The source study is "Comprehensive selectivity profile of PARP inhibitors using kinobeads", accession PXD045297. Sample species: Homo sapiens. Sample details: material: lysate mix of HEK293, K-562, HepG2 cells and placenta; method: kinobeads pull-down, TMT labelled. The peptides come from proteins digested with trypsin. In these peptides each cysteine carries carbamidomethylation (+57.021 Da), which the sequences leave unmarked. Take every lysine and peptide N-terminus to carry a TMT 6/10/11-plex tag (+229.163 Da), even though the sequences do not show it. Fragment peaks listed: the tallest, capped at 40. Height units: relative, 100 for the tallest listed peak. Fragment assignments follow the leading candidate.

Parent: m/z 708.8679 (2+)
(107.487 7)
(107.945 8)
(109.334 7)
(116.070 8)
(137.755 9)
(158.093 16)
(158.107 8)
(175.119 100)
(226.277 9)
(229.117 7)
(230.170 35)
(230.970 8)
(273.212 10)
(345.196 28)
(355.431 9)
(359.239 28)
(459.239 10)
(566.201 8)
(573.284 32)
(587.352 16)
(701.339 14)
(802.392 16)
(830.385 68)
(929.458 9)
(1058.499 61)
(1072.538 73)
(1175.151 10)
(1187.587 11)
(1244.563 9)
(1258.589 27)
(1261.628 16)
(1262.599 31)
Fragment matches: y1 +R at 175.12; y3 +IA at 359.24; y5 +VE at 587.35; y10 at 1072.54; b1 +D at 345.20; b3 +GG at 459.24; b4 +N at 573.28; b5 +Q at 701.34; b6 +E at 830.39; b7 +V at 929.46; b8 +E at 1058.50; y1-NH3 at 158.09; a6 at 802.39; int EV at 229.12; tag ion at 230.17
Best match: DGGNQEVEIAR
Estimated confidence: near certain, 99%
Modified residues: only the fixed ones
Theoretical neutral mass: 1415.7208 Da
Explained intensity: 73%
Cleavages seen: 8 of 10
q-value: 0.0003
Protein: cAMP-dependent protein kinase type II-alpha regulatory subunit (PRKAR2A, P13861)
Organism: Homo sapiens
Order not shown by the fragments: I9-A10